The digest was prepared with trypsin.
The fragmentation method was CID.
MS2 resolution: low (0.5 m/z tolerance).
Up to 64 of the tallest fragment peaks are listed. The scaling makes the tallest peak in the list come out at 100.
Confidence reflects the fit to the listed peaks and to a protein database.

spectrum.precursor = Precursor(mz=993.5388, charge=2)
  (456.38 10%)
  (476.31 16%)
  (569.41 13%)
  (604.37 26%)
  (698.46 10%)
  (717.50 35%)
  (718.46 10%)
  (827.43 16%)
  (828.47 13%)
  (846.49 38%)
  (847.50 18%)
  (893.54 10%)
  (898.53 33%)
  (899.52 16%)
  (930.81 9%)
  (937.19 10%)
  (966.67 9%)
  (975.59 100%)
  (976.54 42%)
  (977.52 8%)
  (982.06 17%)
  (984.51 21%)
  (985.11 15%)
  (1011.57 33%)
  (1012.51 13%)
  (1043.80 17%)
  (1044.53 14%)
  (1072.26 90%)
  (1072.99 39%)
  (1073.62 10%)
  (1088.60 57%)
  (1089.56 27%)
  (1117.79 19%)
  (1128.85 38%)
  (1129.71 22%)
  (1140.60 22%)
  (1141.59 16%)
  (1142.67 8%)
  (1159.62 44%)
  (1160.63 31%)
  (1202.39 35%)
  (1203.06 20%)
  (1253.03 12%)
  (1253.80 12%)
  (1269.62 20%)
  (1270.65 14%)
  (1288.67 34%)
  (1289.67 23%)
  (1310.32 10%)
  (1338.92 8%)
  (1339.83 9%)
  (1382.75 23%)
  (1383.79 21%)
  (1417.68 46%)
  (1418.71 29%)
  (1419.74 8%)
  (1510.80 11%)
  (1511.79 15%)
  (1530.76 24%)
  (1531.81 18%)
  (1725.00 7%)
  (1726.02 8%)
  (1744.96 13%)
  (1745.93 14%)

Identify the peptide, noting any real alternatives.
1. IKDVIEEAIEELQTLSR	firm, 99%

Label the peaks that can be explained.
y4+: 476.31
y5+: 604.37
y6+: 717.50
y7+: 846.49
y8+: 975.59
y9+: 1088.60
y10+: 1159.62
y11+: 1288.67
y12+: 1417.68
y13+: 1530.76
y15+: 1744.96
y16++: 937.19
b4+: 456.38
b5+: 569.41
b6+: 698.46
b7+: 827.43
b8+: 898.53
b9+: 1011.57
b10+: 1140.60
b11+: 1269.62
b12+: 1382.75
b13+: 1510.80
b15+: 1725.00
p-H2O++: 984.51
y6+ M+1: 718.46
y7+ M+1: 847.50
b8+ M+1: 899.52
y8+ M+1: 976.54
b9+ M+1: 1012.51
y9+ M+1: 1089.56
y10+ M+1: 1160.63
y11+ M+1: 1289.67
b12+ M+1: 1383.79
y12+ M+1: 1418.71
y13+ M+1: 1531.81
b15+ M+1: 1726.02
y15+ M+1: 1745.93

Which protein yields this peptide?
Putative adenylate kinase 7 (CGI_10017168, K1QJQ6), residues 387 to 403; the same sequence is also encoded elsewhere (other genes: 1).